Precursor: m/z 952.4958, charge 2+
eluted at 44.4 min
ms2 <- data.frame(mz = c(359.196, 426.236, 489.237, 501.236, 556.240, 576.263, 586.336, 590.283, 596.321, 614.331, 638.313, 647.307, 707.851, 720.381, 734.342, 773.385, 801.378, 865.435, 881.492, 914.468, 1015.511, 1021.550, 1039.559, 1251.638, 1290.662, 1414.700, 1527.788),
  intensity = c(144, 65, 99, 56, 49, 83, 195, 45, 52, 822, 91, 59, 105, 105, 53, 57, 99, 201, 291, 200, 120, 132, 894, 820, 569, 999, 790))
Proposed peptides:
- KGEWLPGLASPDYLTGSL | high
Modifications: none
Chemical formula: C88H134N20O27
Calculated mass: 1902.9727 Da
Precursor error: +2.3 ppm
Intensity explained: 87%
Bonds covered: 6 of 17
Species: Arabidopsis thaliana
Precursor neutral mass: 1902.977 Da
Specificity: one end was not made by the enzyme
Matched peaks:
359.196 → y4-H2O
426.236 → internal PGLAS
489.237 → internal PDYL
586.336 → a5
590.283 → internal PDYLT
596.321 → b5-H2O
614.331 → b5
647.307 → internal PDYLTG
707.851 → b13 2+
865.435 → y8
881.492 → b8
1021.550 → b10-H2O
1039.559 → b10
1251.638 → b12
1290.662 → y13
1414.700 → b13
1527.788 → b14

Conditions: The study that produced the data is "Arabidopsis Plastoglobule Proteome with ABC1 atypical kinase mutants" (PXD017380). The sample was taken from Arabidopsis thaliana. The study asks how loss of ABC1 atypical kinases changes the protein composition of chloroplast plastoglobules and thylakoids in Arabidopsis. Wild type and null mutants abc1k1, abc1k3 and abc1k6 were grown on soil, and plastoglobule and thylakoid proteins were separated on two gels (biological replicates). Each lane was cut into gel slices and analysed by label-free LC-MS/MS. Sample details: strain: Col-0; time: 2.5 weeks growth; medium: soil, 16 hour photoperiod. Proteolysis: trypsin. Tandem mass spectra were obtained on Q Exactive.